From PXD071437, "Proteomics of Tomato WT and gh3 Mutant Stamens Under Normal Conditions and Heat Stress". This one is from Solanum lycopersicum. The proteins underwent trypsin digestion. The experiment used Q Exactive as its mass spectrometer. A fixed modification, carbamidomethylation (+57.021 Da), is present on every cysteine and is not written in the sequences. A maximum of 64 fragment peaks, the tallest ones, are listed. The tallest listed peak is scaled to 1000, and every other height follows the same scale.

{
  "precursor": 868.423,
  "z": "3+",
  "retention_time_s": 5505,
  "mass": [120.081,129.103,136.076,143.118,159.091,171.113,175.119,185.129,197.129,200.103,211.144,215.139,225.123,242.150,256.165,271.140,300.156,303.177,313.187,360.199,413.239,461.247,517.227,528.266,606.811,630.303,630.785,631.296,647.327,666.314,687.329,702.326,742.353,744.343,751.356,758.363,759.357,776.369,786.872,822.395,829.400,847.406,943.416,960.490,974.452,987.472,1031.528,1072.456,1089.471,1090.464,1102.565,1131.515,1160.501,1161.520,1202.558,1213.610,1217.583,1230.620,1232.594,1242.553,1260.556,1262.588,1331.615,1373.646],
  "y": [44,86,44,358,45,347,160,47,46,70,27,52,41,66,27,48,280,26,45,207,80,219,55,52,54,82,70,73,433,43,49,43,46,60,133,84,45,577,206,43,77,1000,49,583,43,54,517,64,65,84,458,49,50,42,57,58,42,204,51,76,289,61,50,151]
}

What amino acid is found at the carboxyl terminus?
Arginine, symbol R.

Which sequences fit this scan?
AVELDSEKDGSEIQAALAEWTGQR, probability 0.99

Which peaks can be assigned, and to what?
  143.118 a2
  159.091 Imm-W
  171.113 b2
  175.119 y1
  185.129 AL internal
  200.103 QA internal
  242.150 IQ internal
  256.165 AAL internal
  271.140 QAA internal
  300.156 b3
  303.177 y2
  313.187 IQA internal
  360.199 y3
  413.239 b4
  461.247 y4
  528.266 b5
  606.811 y11-H2O++
  630.303 y5-NH3
  630.785 b12++
  647.327 y5
  687.329 b13++
  742.353 b14-H2O++
  744.343 b7
  751.356 b14++
  758.363 y6-H2O
  776.369 y6
  786.872 b15++
  822.395 b16++
  829.400 y7-H2O
  847.406 y7
  960.490 y8
  987.472 b9
  1031.528 y9
  1102.565 y10
  1131.515 b11
  1230.620 y11
  1242.553 b12-H2O
  1260.556 b12
  1373.646 b13

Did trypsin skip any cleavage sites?
1; cleavage was missed after K8.